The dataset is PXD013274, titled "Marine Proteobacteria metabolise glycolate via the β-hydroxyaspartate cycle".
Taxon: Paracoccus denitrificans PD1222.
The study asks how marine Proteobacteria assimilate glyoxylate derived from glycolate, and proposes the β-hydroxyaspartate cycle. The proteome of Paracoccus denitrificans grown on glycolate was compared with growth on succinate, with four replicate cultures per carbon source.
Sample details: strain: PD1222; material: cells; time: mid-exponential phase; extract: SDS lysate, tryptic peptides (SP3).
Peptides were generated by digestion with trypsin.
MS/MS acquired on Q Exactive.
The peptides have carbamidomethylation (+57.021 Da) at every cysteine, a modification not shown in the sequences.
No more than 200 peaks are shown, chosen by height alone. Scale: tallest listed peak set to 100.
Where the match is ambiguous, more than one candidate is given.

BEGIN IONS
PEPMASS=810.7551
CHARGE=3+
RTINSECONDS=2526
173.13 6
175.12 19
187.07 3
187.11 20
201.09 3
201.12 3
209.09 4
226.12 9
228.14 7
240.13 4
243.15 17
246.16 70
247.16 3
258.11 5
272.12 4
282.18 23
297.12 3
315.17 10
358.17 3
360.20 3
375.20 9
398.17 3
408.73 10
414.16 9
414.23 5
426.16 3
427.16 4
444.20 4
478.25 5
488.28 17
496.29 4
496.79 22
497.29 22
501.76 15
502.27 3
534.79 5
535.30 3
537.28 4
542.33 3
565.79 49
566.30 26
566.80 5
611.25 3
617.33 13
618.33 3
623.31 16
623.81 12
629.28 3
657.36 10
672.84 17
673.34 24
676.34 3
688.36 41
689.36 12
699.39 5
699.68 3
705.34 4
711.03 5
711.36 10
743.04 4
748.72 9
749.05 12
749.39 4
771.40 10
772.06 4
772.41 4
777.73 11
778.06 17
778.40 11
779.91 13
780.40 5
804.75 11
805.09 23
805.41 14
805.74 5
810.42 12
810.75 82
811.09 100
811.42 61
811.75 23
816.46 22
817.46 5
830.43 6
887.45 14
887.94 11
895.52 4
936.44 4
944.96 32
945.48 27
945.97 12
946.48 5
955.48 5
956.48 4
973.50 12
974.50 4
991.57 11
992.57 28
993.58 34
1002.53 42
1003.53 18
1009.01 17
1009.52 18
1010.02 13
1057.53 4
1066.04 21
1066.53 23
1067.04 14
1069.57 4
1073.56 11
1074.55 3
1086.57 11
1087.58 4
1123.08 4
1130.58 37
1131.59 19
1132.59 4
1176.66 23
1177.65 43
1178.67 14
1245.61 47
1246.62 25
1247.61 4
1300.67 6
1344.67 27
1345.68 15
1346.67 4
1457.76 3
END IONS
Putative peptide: VSINKDNTTIVDGAGEKAEIEAR - near certain
Mods: none; Chemical formula: C101H172N30O39; Explained intensity: 78%; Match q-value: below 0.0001; Source protein: Chaperonin GroEL (groEL1, A1B877); Organism: Paracoccus denitrificans; Measured neutral mass: 2429.243 Da; Stretches of unproven order: G15-E16
Assignments: y1 175.12 | y2 246.16 | y3 375.20 | y4 488.28 | y5 617.33 | y6 688.36 | y7 816.46 | y7 2+ 408.73 | y9 1002.53 | y9 2+ 501.76 | y10 1073.56 | y10 2+ 537.28 | y11 1130.58 | y11 2+ 565.79 | y12 1245.61 | y12 2+ 623.31 | y13 1344.67 | y13 2+ 672.84 | y14 1457.76 | y15 2+ 779.91 | y16 2+ 830.43 | y17 2+ 887.45 | y18 2+ 944.96 | y19 2+ 1009.01 | y20 2+ 1066.04 | y20 3+ 711.03 | y21 3+ 748.72 | y22 3+ 777.73 | b2 187.11 | b4 414.23 | b5 542.33 | b6 657.36 | b7 771.40 | b9 973.50 | b10 1086.57 | b12 1300.67 | y3-NH3 358.17 | y18-NH3 2+ 936.44 | y20-NH3 2+ 1057.53 | b3-H2O 282.18 | b9-H2O 955.48 | b9-H2O 2+ 478.25 | b10-NH3 1069.57 | b10-H2O 2+ 534.79 | precursor-H2O 3+ 804.75 | precursor-NH3 3+ 805.09 | precursor 3+ 810.75 | int. SI-CO 173.13 | int. GE 187.07 | int. AE 201.09 | int. SI 201.12 | int. IN 228.14 | int. NK 243.15 | int. AGE 258.11 | int. VDG 272.12 | int. SIN 315.17 | y2 13C 247.16 | y9 2+ 13C 502.27 | y11 2+ 13C 566.30 | y11 2+ 13C2 566.80 | y5 13C 618.33 | y12 2+ 13C 623.81 | y13 2+ 13C 673.34 | y6 13C 689.36 | y20 3+ 13C 711.36 | y21 3+ 13C 749.05 | y21 3+ 13C2 749.39 | y22 3+ 13C 778.06 | y15 2+ 13C 780.40 | precursor 3+ 13C 811.09 | precursor 3+ 13C2 811.42 | precursor 3+ 13C3 811.75 | b9-H2O 13C 956.48 | b9 13C 974.50 | y9 13C 1003.53 | y19 2+ 13C 1009.52 | y19 2+ 13C2 1010.02 | y20 2+ 13C 1066.53 | y20 2+ 13C2 1067.04 | y10 13C 1074.55 | b10 13C 1087.58 | y11 13C 1131.59 | y11 13C2 1132.59 | y12 13C 1246.62 | y13 13C 1345.68 | y13 13C2 1346.67